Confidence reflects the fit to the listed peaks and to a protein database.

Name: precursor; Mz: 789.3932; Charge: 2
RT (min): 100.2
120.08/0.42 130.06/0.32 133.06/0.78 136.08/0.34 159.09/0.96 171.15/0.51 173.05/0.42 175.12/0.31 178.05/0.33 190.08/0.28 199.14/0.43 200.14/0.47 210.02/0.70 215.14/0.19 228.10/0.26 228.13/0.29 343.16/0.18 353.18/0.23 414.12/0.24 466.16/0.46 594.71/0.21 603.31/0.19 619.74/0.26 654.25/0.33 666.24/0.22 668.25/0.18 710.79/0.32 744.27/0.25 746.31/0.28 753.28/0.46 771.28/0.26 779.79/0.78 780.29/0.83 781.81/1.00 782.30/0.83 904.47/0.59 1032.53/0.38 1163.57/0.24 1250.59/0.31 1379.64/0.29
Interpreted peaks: y1 175.12, y5 603.31, y8 904.47, y9 1032.53, y10 1163.57, y11 1250.59, y12 1379.64, b2 199.14, a2 171.15
Peptide candidates:
1. VVESMQSTLDAEIR - 99%
Chemical formula: C65H112N18O25S | Intensity explained: 20% | Backbone bonds with an ion: 7 of 13 | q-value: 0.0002 | Observed mass: 1576.772 Da | Order not fixed by the main ion series: S7-L9, D10-I13

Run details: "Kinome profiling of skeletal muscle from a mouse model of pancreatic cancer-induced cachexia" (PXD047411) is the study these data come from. Sample source (organism): Mus musculus. The study examines how pancreatic cancer-induced cachexia changes the active kinome of skeletal muscle. Mice received orthotopic pancreatic cancer cells or a sham surgery. Quadriceps muscle was collected when tumour-bearing mice showed cachexia and was profiled by kinase inhibitor bead enrichment and LC-MS/MS. Conditions of this sample: strain: C57BL/6J; material: quadriceps muscle; extract: multiplexed kinase inhibitor bead enrichment. Enzymatic digestion was performed using trypsin. Which instrument and fragmentation? Q Exactive HF and HCD.